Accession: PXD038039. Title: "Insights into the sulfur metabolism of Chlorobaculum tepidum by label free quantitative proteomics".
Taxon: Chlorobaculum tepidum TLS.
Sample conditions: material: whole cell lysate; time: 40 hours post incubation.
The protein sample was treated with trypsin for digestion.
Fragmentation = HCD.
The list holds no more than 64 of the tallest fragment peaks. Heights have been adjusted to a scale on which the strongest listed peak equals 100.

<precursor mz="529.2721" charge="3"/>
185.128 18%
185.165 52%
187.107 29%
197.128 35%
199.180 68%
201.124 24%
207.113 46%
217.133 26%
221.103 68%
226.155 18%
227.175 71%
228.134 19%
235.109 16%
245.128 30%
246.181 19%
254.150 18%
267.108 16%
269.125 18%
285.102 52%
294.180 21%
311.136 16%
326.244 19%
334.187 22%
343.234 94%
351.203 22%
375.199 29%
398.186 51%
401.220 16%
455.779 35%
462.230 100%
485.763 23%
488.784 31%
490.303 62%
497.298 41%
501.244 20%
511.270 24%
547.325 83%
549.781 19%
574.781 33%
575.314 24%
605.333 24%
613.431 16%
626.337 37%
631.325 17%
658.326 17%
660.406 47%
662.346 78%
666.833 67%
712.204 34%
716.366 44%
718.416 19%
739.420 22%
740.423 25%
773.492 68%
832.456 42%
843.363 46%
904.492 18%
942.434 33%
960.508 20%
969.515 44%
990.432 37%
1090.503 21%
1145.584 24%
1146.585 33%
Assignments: 246.181 y2 | 343.234 y3 | 490.303 y4 | 605.333 y5 | 718.416 y6 | 832.456 y7 | 969.515 y8 | 549.781 y9++ | 666.833 y11++ | 716.366 y12++ | 254.150 b3 | 226.155 a3
Best hit: GPVSFEHNLDFPVK, 99%
Modified residues: none
Calculated mass: 1584.7936 Da
Mass error: +0.5 ppm
Share of listed intensity explained: 21%
Bonds covered: 10 of 13
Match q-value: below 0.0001
Measured neutral mass: 1584.794 Da